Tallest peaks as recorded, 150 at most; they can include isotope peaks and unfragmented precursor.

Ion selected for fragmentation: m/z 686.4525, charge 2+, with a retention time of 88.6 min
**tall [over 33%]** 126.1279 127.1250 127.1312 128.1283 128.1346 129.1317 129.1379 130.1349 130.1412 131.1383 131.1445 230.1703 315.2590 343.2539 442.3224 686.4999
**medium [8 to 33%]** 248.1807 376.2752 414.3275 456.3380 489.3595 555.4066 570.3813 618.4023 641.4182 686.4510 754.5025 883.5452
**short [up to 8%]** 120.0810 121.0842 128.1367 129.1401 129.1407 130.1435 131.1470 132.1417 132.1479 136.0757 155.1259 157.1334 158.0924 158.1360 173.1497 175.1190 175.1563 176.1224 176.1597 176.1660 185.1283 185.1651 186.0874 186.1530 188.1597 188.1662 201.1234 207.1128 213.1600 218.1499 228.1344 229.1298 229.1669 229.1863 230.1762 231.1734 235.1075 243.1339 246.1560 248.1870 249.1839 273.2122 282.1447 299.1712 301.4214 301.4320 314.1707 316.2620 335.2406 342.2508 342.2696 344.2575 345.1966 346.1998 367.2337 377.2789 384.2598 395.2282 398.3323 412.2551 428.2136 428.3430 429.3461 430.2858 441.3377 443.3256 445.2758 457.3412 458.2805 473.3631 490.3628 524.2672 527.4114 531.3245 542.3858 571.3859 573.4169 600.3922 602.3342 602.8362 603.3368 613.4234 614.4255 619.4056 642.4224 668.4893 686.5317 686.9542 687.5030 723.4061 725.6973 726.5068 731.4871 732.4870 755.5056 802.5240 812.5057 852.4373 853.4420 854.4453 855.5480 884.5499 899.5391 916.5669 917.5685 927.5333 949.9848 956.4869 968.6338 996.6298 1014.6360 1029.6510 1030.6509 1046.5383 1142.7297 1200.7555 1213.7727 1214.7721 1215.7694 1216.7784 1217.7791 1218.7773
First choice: [TMT6plex]-LINAIELK[TMT6plex]
Estimated probability: 0.99
Runners-up: nothing close
Mods: a TMT 6/10/11-plex tag on the N-terminus and a TMT 6/10/11-plex tag on K8; Elemental formula: C58[13C]8H116N12[15N]2O16; Calculated mass: 1370.8903 Da; Error: +0.1 ppm; Protein match: Methionine--tRNA ligase, cytoplasmic (Mars1, Q68FL6); Organism: Mus musculus; Stretches of unproven order: none
Annotated peaks: 126.1279 [reporter ion], 127.1250 [reporter ion], 127.1312 [reporter ion], 128.1283 [reporter ion], 128.1346 [reporter ion], 128.1367 [reporter ion], 129.1317 [reporter ion], 129.1379 [reporter ion], 129.1401 [reporter ion], 129.1407 [reporter ion], 130.1349 [reporter ion], 130.1412 [reporter ion], 130.1435 [reporter ion], 131.1383 [reporter ion], 131.1445 [reporter ion], 131.1470 [reporter ion], 132.1417 [reporter ion isotope], 132.1479 [reporter ion isotope], 157.1334 [internal AI-CO], 158.0924 [internal NA-CO], 185.1283 [internal AI], 186.0874 [internal NA], 228.1344 [internal IN], 230.1703 [tag ion], 231.1734 [tag ion isotope], 243.1339 [internal IE], 299.1712 [internal INA], 314.1707 [internal AIE], 315.2590 [a1], 316.2620 [a1 isotope], 343.2539 [b1], 344.2575 [b1 isotope], 376.2752 [y1], 377.2789 [y1 isotope], 412.2551 [internal INAI], 428.2136 [internal NAIE], 428.3430 [a2], 429.3461 [a2 isotope], 456.3380 [b2], 457.3412 [b2 isotope], 489.3595 [y2], 490.3628 [y2 isotope], 542.3858 [a3], 570.3813 [b3], 571.3859 [b3 isotope], 600.3922 [y3-H2O], 613.4234 [a4], 614.4255 [a4 isotope], 618.4023 [y3], 619.4056 [y3 isotope], 641.4182 [b4], 642.4224 [b4 isotope], 686.4510 [prec++], 686.9542 [prec++ isotope], 726.5068 [a5], 731.4871 [y4], 732.4870 [y4 isotope], 754.5025 [b5], 755.5056 [b5 isotope], 802.5240 [y5], 855.5480 [a6], 883.5452 [b6], 884.5499 [b6 isotope], 899.5391 [y6-NH3], 916.5669 [y6], 917.5685 [y6 isotope], 968.6338 [a7], 996.6298 [b7], 1029.6510 [y7], 1030.6509 [y7 isotope]

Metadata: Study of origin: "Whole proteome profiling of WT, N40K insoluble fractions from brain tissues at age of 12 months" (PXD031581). Species sampled: Mus musculus. Recorded for this sample: run type: fraction series; material: hippocampus; time: 12 months of age; extract: RIPA-insoluble fraction (8 M urea, 2% SDS); tmt mix: wild type and N40K transgenic; fraction: 28. For digestion, trypsin was used. The instrument was Q Exactive HF, and the fragmentation method was HCD.